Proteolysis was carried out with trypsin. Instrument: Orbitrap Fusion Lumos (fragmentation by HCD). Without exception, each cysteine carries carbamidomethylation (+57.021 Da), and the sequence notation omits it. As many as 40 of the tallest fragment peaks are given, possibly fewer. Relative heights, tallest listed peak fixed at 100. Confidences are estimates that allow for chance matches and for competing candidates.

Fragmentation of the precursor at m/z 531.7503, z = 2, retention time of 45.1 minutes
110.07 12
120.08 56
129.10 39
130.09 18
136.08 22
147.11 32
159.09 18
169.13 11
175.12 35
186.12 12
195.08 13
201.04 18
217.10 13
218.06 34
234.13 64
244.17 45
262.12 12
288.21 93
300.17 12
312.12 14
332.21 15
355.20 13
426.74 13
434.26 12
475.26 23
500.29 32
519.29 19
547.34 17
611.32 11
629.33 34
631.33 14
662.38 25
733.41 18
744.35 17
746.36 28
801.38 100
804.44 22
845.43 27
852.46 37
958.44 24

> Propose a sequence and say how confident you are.
NFGDQ(deam)PDIR (high, 99%)

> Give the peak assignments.
175.12 → y1
288.21 → y2
500.29 → y4
629.33 → y5
744.35 → y6
801.38 → y7
262.12 → b2
611.32 → y5-H2O
234.13 → a2
120.08 → imm F